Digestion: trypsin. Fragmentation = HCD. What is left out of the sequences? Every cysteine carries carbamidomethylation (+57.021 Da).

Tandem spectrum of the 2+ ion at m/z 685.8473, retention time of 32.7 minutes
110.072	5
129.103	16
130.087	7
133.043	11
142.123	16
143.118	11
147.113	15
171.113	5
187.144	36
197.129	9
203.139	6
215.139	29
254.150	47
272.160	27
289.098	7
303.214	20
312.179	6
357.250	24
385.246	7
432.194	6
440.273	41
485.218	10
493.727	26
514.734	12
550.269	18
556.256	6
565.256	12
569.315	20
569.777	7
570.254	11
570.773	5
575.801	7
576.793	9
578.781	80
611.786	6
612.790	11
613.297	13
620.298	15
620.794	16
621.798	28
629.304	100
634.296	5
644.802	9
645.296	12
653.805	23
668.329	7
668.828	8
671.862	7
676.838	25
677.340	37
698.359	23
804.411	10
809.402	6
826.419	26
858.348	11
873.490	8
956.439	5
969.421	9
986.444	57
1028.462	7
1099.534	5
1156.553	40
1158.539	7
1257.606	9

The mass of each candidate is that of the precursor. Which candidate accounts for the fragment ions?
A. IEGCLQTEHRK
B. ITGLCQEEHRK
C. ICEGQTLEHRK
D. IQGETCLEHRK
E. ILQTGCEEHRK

Answer: B (ITGLCQEEHRK).

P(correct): 0.99
Peaks accounted for: 147.113 = y1, 303.214 = y2, 440.273 = y3, 569.315 = y4, 698.359 = y5, 826.419 = y6, 986.444 = y7, 493.727 = y7^2, 1099.534 = y8, 550.269 = y8^2, 1156.553 = y9, 578.781 = y9^2, 1257.606 = y10, 629.304 = y10^2, 215.139 = b2, 272.160 = b3, 385.246 = b4, 612.790 = b10^2, 129.103 = y1-H2O, 130.087 = y1-NH3, 969.421 = y7-NH3, 485.218 = y7-NH3^2, 569.777 = y9-H2O^2, 620.298 = y10-H2O^2, 620.794 = y10-NH3^2, 197.129 = b2-H2O, 254.150 = b3-H2O, 187.144 = a2, 357.250 = a4, 676.838 = p-H2O^2, 677.340 = p-NH3^2, 143.118 = GL-CO internal, 171.113 = GL internal, 289.098 = CQ internal, 432.194 = TGLC internal, 110.072 = immonium H, 133.043 = immonium C(cam), 613.297 = b10^2+i